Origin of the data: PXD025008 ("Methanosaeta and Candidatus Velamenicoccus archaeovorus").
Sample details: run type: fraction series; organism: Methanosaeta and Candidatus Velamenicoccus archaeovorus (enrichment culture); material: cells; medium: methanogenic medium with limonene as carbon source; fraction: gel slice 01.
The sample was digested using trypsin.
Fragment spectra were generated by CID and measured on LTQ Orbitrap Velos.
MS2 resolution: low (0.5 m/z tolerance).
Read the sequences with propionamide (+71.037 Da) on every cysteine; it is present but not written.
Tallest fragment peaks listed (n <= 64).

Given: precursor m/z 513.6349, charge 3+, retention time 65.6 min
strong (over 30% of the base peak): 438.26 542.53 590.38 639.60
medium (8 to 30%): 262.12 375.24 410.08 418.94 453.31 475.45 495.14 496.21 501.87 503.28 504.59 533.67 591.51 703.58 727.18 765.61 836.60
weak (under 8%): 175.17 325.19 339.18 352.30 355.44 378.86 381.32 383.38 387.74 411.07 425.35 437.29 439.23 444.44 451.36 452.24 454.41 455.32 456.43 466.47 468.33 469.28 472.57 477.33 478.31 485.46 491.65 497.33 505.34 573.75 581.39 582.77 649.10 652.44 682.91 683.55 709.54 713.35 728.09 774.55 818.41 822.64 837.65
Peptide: ELNVPVIAISQLSR
Probability: 99%
Precursor error: +0.1 ppm | Matched intensity: 62% | Cleavages seen: 10 of 13 | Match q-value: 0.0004 | Neutral mass: 1537.883 Da | Order not fixed by the main ion series: E1-L2, N3-V4, P5-V6
Peak annotations: 175.17 is y1, 262.12 is y2, 375.24 is y3, 503.28 is y4, 590.38 is y5, 703.58 is y6, 774.55 is y7, 387.74 is y7(2+), 444.44 is y8(2+), 542.53 is y10(2+), 649.10 is y12(2+), 456.43 is b4, 652.44 is b6, 765.61 is b7, 836.60 is b8, 418.94 is b8(2+), 475.45 is b9(2+), 639.60 is b12(2+), 339.18 is b3-H2O, 438.26 is b4-H2O, 410.08 is b8-H2O(2+), 591.51 is y5 M+1, 837.65 is b8 M+1